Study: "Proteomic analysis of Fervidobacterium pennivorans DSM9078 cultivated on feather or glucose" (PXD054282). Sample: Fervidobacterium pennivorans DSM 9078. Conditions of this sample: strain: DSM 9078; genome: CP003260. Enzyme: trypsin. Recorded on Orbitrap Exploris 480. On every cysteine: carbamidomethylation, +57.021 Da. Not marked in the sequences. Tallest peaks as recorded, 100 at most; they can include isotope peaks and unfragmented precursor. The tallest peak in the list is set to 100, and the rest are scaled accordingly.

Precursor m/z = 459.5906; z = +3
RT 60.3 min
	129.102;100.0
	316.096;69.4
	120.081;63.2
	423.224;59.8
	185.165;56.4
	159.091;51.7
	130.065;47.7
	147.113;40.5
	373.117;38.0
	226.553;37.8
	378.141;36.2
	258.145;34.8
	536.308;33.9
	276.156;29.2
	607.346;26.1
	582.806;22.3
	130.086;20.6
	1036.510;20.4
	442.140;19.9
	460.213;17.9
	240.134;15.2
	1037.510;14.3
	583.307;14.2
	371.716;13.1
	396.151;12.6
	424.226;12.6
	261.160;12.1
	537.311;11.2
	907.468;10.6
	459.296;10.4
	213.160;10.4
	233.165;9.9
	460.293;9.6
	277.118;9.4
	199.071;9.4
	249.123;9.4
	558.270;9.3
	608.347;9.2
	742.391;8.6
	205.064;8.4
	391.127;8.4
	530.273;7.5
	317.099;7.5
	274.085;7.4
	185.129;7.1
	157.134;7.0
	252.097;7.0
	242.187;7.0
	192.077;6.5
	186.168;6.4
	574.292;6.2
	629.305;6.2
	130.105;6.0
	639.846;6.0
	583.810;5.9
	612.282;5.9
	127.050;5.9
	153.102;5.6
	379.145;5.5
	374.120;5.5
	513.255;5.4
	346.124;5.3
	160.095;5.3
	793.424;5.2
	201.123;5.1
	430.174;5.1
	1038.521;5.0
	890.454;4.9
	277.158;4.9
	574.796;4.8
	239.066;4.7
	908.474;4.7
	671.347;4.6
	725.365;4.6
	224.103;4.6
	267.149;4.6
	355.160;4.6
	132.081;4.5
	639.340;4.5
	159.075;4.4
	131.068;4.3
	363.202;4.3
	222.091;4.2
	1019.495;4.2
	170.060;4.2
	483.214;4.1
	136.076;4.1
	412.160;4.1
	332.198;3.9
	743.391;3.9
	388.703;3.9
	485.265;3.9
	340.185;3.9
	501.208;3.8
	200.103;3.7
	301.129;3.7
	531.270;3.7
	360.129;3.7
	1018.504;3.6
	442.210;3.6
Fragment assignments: 147.113 = y1+; 276.156 = y2+; 423.224 = y3+; 536.308 = y4+; 607.346 = y5+; 793.424 = y6+; 907.468 = y7+; 1036.510 = y8+; 582.806 = y9++; 213.160 = b2+; 129.102 = y1-H2O+; 130.086 = y1-NH3+; 258.145 = y2-H2O+; 388.703 = y6-NH3++; 1018.504 = y8-H2O+; 574.292 = y9-NH3++; 185.165 = a2+; 157.134 = internal-AI-CO; 185.129 = internal-AI; 233.165 = internal-IF-CO; 242.187 = internal-IK; 249.123 = internal-FE-CO; 261.160 = internal-IF; 277.118 = internal-FE; 301.129 = internal-NW; 332.198 = internal-AIF; 412.160 = internal-ENW-H2O; 430.174 = internal-ENW; 501.208 = internal-ENWA; 558.270 = internal-KENW; 120.081 = immonium F; 159.091 = immonium W; 130.105 = y1-H2O+ iso1; 160.095 = immonium W iso1; 186.168 = a2+ iso1; 277.158 = y2+ iso1; 424.226 = y3+ iso1; 537.311 = y4+ iso1; 574.796 = y9-NH3++ iso1; 583.307 = y9++ iso1; 583.810 = y9++ iso2; 608.347 = y5+ iso1; 908.474 = y7+ iso1; 1037.510 = y8+ iso1; 1038.521 = y8+ iso2
Peptide: VIKENWAIFEK
Chance of being right: 99%
Not ruled out: -
Modified residues: none; Elemental formula: C66H101N15O17; Calculated mass: 1375.7500 Da; Error: -0.0 ppm; Intensity explained: 59%; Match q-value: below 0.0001; Protein: ABC-type sugar transport system, periplasmic component (Ferpe_0448, H9UAP5); Position in protein: 433-443; Organism: Fervidobacterium pennivorans; Residues the ladder does not order: V1-I2